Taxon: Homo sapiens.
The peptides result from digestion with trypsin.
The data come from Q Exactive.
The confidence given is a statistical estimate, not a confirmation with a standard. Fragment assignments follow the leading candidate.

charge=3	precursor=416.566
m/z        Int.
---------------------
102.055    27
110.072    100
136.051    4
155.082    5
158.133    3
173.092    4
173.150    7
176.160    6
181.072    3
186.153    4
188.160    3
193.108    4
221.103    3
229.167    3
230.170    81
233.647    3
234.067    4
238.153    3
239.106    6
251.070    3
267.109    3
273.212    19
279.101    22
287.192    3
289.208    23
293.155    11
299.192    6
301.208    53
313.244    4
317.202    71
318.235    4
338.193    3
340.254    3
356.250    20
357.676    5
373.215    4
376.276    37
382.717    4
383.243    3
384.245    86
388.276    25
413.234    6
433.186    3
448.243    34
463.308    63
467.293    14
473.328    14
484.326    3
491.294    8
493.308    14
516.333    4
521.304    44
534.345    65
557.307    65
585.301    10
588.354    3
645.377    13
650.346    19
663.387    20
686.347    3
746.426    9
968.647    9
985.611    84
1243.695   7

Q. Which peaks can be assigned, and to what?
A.
102.055  immonium E
110.072  immonium H
230.170  cleaved tag
267.109  int(HE)
273.212  a1
293.155  b3++
301.208  b1
357.676  b4++
376.276  y1
384.245  b2-CH4SO
448.243  b2
463.308  y2
516.333  y3-H2O
521.304  b3-CH4SO
534.345  y3
557.307  a3
585.301  b3
645.377  y4-H2O
650.346  b4-CH4SO
663.387  y4

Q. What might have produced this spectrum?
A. [TMT6plex]-AM[Oxidation]HEASK[TMT6plex]
Assignment confidence: firm, 99%

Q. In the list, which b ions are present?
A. b1, b2, b3 and b4.

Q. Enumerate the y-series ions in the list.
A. y1, y2, y3 and y4.